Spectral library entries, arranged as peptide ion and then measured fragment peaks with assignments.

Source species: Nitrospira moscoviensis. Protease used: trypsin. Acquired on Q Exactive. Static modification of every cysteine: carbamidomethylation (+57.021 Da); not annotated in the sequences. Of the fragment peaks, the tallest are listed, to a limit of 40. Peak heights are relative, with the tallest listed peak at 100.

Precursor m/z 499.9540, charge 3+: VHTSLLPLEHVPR
(110.07, 100%) imm(H)
(120.08, 17%)
(129.10, 9%)
(136.08, 8%)
(164.12, 11%)
(166.06, 53%)
(173.13, 8%) internal SL-CO
(175.12, 21%) y1
(183.15, 22%) internal LP-CO
(189.09, 9%) internal TS
(201.12, 10%) internal SL
(209.14, 26%) a2
(211.14, 10%) internal LP
(220.11, 28%)
(233.16, 8%)
(237.13, 89%) b2
(239.11, 11%) internal HT
(254.65, 25%) y4++
(255.14, 10%) y2-NH3
(267.11, 10%) internal EH
(272.17, 46%) y2
(284.16, 40%) internal TSL-H2O
(302.17, 14%) internal TSL
(338.18, 8%) b3
(371.24, 26%) y3
(424.24, 41%) y7++
(460.93, 9%)
(477.24, 8%) internal PLEH
(508.30, 49%) y4
(520.29, 13%) b5-H2O
(534.30, 14%)
(538.29, 12%) b5
(552.31, 12%)
(576.31, 7%) internal PLEHV
(633.37, 18%) b6-H2O
(637.34, 36%) y5
(651.38, 16%) b6
(750.42, 19%) y6
(847.47, 93%) y7
(960.54, 8%)
Est. probability: 99%